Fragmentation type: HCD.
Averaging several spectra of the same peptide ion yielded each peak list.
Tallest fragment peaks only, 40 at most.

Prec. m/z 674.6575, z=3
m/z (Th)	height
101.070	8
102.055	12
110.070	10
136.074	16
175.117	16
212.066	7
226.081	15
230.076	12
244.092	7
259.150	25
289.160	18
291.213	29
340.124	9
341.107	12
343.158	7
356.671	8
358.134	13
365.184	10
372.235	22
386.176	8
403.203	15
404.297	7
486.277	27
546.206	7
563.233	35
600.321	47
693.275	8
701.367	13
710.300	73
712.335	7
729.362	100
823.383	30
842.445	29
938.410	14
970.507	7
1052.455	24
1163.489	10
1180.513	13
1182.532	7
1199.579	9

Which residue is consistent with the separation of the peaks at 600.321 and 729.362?
Measured gap 129.041 versus residue mass 129.043: a match to glutamate (E).

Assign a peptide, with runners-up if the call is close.
(+144.10)-NINNEIQNDIFC(+57.02)NNR
Posterior probability: 99%

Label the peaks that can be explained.
101.070 -> Q immonium; 102.055 -> E immonium; 175.117 -> y1; 226.081 -> internal-NE-18; 230.076 -> internal-ND; 244.092 -> internal-NE; 259.150 -> b1; 289.160 -> y2; 340.124 -> internal-NNE-18; 343.158 -> internal-NDI; 358.134 -> internal-NNE; 372.235 -> b2; 386.176 -> y3-17; 403.203 -> y3; 486.277 -> b3; 546.206 -> y4-17; 563.233 -> y4; 600.321 -> b4; 693.275 -> y5-17; 701.367 -> a5; 710.300 -> y5; 712.335 -> b5-17; 729.362 -> b5; 823.383 -> y6; 842.445 -> b6; 938.410 -> y7; 970.507 -> b7; 1052.455 -> y8; 1163.489 -> y9-17; 1180.513 -> y9; 1199.579 -> b9

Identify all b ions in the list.
b1, b2, b3, b4, b5, b6, b7 and b9.

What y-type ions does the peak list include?
y1, y2, y3, y4, y5, y6, y7, y8 and y9.

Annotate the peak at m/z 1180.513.
The peak at m/z 1180.513 belongs to y9, i.e. the last 9 residues (QNDIFCNNR), charge 1+.